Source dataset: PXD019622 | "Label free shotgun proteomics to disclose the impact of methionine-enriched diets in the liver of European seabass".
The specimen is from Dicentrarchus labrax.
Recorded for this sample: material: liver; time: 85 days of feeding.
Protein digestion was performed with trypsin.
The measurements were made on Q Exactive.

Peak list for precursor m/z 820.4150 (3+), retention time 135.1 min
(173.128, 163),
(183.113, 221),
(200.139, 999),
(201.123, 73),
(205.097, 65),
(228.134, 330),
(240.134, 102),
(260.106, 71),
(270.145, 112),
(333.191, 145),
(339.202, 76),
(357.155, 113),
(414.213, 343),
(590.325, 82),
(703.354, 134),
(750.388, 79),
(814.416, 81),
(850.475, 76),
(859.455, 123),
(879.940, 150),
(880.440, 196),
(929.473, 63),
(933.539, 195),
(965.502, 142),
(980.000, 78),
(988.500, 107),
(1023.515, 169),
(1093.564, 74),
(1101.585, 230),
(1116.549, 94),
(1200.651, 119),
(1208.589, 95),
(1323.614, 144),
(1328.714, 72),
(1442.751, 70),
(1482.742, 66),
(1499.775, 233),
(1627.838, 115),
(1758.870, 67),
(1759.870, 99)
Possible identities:
1. NLWSTVMQGNQVLERPSWWK: 0.99
Elemental formula: C112H167N31O30S
Theoretical neutral mass: 2458.2216 Da
Matched intensity: 79%
Cleavages seen: 15 of 19
Residues whose order the peaks leave open: N1-L2, P16-W18, W19-K20
Fragment matches:
173.128	internal TV-CO
183.113	internal TV-H2O
200.139	a2
201.123	internal TV
228.134	b2
260.106	internal MQ
333.191	y2
414.213	b3
703.354	y5
750.388	y12++
814.416	y13++
859.455	y6
879.940	y14++
880.440	y14++ isotope
929.473	y15++
980.000	y16++
988.500	y7
1023.515	y17++
1101.585	y8
1116.549	y18++
1200.651	y9
1328.714	y10
1442.751	y11
1482.742	y12-NH3
1499.775	y12
1627.838	y13
1758.870	y14
1759.870	y14 isotope